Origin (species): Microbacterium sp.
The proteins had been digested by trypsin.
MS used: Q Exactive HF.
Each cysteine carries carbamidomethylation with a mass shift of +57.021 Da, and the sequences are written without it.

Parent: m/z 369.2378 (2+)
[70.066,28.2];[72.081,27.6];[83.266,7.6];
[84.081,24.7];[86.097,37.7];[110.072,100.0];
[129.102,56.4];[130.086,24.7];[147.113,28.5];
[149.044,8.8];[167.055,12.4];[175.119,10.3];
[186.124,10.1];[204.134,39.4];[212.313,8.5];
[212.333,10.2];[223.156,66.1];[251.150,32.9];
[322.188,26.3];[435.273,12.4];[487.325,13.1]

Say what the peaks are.
147.113 y1 +K | 204.134 y2 +G | 487.325 y5 +ALV | 251.150 b2 +HI | 322.188 b3 +A | 435.273 b4 +L | 129.102 y1-H2O | 130.086 y1-NH3 | 186.124 y2-H2O | 223.156 a2 | 72.081 imm. V | 84.081 imm. K-NH3 | 86.097 imm. L/I | 110.072 imm. H

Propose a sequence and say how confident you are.
HIALVGK
Posterior probability: 0.99

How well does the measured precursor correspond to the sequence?
The calculated m/z equals 369.2371; accordingly, the error equals +2.0 ppm.